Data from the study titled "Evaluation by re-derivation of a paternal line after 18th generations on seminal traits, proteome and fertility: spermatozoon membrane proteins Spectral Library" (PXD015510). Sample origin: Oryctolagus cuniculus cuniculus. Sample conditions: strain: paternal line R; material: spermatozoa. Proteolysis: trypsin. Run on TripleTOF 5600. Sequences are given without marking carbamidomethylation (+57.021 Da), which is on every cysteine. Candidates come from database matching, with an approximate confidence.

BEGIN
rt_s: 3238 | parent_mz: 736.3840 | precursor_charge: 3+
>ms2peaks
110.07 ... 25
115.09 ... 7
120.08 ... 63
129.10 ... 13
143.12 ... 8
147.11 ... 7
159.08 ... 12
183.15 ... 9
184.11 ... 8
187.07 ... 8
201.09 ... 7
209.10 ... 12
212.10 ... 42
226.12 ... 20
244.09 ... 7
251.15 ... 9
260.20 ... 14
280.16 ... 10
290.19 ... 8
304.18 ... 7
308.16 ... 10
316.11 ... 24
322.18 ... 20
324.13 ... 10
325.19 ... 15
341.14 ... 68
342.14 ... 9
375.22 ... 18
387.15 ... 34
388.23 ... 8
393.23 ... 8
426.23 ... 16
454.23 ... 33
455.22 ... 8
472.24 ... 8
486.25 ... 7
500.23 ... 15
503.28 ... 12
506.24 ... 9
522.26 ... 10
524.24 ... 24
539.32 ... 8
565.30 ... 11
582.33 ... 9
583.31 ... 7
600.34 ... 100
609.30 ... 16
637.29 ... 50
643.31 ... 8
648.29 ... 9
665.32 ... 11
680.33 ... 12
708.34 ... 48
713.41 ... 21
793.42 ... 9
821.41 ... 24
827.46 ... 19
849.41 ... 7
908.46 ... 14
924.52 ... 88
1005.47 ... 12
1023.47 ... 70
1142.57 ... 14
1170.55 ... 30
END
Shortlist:
#1 DAEALHALSDFIPNLPQDLK | 0.99
Mods: none
Monoisotopic mass: 2206.1270 Da
Backbone bonds with an ion: 18 of 19
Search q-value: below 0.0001
Protein: Uncharacterized protein (LOC108178086, A0A5F9C635)
Residues: 81-100
Taxon: Oryctolagus cuniculus
Neutral mass: 2206.130 Da
Peaks accounted for: 147.11 (y1) | 260.20 (y2) | 375.22 (y3) | 503.28 (y4) | 600.34 (y5) | 713.41 (y6) | 827.46 (y7) | 924.52 (y8) | 187.07 (b2) | 316.11 (b3) | 387.15 (b4) | 500.23 (b5) | 637.29 (b6) | 708.34 (b7) | 821.41 (b8) | 908.46 (b9) | 1023.47 (b10) | 1170.55 (b11) | 129.10 (y1-H2O) | 486.25 (y4-NH3) | 582.33 (y5-H2O) | 583.31 (y5-NH3) | 1005.47 (b10-H2O) | 159.08 (a2) | 472.24 (a5) | 680.33 (a7) | 793.42 (a8) | 201.09 (int. AE) | 209.10 (int. HA) | 212.10 (int. PN) | 226.12 (int. PQ) | 244.09 (int. QD) | 251.15 (int. LH) | 322.18 (int. ALH) | 325.19 (int. IPN) | 341.14 (int. PQD) | 393.23 (int. ALHA) | 454.23 (int. LPQD) | 665.32 (int. PNLPQD) | 110.07 (imm(H)) | 120.08 (imm(F))